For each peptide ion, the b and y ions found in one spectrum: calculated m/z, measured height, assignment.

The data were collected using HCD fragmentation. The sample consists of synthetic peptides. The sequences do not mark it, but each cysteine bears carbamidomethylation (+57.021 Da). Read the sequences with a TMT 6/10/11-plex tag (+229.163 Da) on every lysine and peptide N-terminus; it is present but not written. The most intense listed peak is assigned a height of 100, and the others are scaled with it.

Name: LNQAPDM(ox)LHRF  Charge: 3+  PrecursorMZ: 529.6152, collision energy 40
[230.127, 4] y3++
[286.669, 1] y4++
[322.187, 15] y2
[343.254, 47] b1
[360.187, 1] y5++
[417.700, 1] y6++
[457.297, 98] b2
[459.246, 23] y3
[466.226, 4] y7++
[572.330, 15] y4
[585.356, 100] b3
[633.329, 1] b9++
[656.393, 32] b4
[719.366, 6] y5
[834.393, 5] y6
[931.445, 10] y7

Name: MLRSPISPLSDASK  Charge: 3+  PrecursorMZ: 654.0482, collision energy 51
[315.702, 37] b3++
[359.218, 7] b4++
[361.211, 100] b1
[376.276, 44] y1
[407.744, 5] b5++
[463.308, 39] y2
[474.295, 54] b2
[507.802, 7] b7++
[517.290, 2] y8++
[534.345, 47] y3
[556.328, 4] b8++
[630.396, 16] b3
[649.372, 11] y4
[713.900, 3] b11++
[717.428, 3] b4
[736.404, 23] y5
[814.481, 6] b5
[849.488, 6] y6
[927.565, 3] b6
[946.541, 3] y7
[1014.597, 3] b7
[1426.793, 2] b11

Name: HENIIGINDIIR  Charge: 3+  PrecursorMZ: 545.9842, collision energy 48
[175.119, 46] y1
[184.118, 17] b1++
[248.639, 29] b2++
[288.203, 11] y2
[305.661, 82] b3++
[362.203, 4] b4++
[367.229, 100] b1
[401.287, 39] y3
[496.272, 60] b2
[516.314, 7] y4
[610.315, 87] b3
[630.357, 13] y5
[723.399, 9] b4
[743.441, 3] y6
[800.462, 30] y7
[893.504, 1] b6
[913.547, 7] y8

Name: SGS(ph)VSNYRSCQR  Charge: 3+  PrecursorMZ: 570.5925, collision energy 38
[175.119, 90] y1
[232.108, 3] y3++
[275.624, 5] y4++
[303.178, 13] y2
[317.202, 13] b1
[353.674, 10] y5++
[374.224, 22] b2
[435.206, 27] y6++
[463.208, 23] y3
[492.227, 19] y7++
[535.743, 40] y8++
[550.240, 100] y4
[580.769, 2] b8++
[585.278, 65] y9++
[640.290, 3] b4
[706.341, 7] y5
[768.329, 4] b11++
[841.365, 2] b6

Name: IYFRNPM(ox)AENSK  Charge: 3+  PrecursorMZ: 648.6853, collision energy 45
[343.254, 94] b1
[376.276, 53] y1
[405.247, 57] b4++
[462.269, 14] b5++
[463.308, 46] y2
[506.318, 100] b2
[510.795, 5] b6++
[577.351, 51] y3
[653.386, 57] b3
[684.353, 1] b9++
[706.393, 31] y4
[777.430, 42] y5
[801.401, 6] y11++
[809.487, 12] b4
[923.530, 7] b5
[1020.583, 2] b6

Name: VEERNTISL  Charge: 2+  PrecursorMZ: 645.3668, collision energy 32
[132.102, 14] y1
[219.134, 74] y2
[329.239, 46] b1
[372.216, 37] b4++
[429.238, 40] b5++
[458.281, 69] b2
[479.761, 52] b6++
[481.251, 15] y8++
[536.303, 77] b7++
[579.819, 100] b8++
[587.324, 28] b3
[703.410, 20] y6
[832.452, 51] y7
[961.495, 35] y8

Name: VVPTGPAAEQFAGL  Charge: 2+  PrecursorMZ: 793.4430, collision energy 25
[132.102, 4] y1
[189.123, 9] y2
[260.160, 9] y3
[329.239, 14] b1
[407.229, 21] y4
[428.307, 100] b2
[535.287, 9] y5
[626.407, 21] b4
[683.429, 29] b5
[851.519, 45] b7
[903.457, 2] y9
[922.556, 50] b8
[960.479, 4] y10
[1051.599, 39] b9
[1158.579, 16] y12
[1179.657, 36] b10
[1257.647, 2] y13
[1326.725, 5] b11

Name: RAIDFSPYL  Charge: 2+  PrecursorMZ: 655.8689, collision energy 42
[132.102, 3] y1
[295.165, 16] y2
[343.213, 100] b4++
[386.271, 7] b1
[392.218, 7] y3
[416.748, 10] b5++
[457.308, 4] b2
[460.264, 17] b6++
[508.790, 13] b7++
[570.393, 4] b3
[590.322, 1] b8++
[685.419, 36] b4
[832.488, 6] b5
[919.520, 9] b6

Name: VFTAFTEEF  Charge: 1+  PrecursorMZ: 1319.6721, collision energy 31
[166.086, 1] y1
[329.239, 55] b1
[476.307, 53] b2
[577.355, 75] b3
[648.392, 100] b4
[795.460, 82] b5
[896.508, 44] b6
[1025.551, 46] b7
[1154.593, 43] b8

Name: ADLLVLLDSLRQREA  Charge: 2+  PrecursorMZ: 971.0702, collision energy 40
[301.207, 18] b1
[375.199, 7] y3
[416.234, 100] b2
[430.241, 8] y7++
[503.257, 9] y4
[529.318, 45] b3
[642.402, 58] b4
[650.373, 2] y11++
[659.358, 3] y5
[741.471, 41] b5
[763.457, 12] y13++
[854.555, 19] b6
[859.474, 34] y7
[862.025, 4] b13++
[926.546, 4] b14++
[967.639, 3] b7
[974.501, 4] y8
[1082.666, 16] b8
[1200.670, 4] y10
[1299.738, 2] y11
[1525.906, 2] y13

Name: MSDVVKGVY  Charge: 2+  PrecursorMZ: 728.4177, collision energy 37
[361.211, 27] b1
[448.243, 15] b2
[559.836, 24] b6++
[563.270, 100] b3
[588.347, 37] b7++
[637.881, 32] b8++
[662.338, 54] b4
[695.429, 41] y4
[761.406, 49] b5
[794.497, 24] y5
[893.566, 37] y6
[1008.593, 12] y7
[1095.625, 35] y8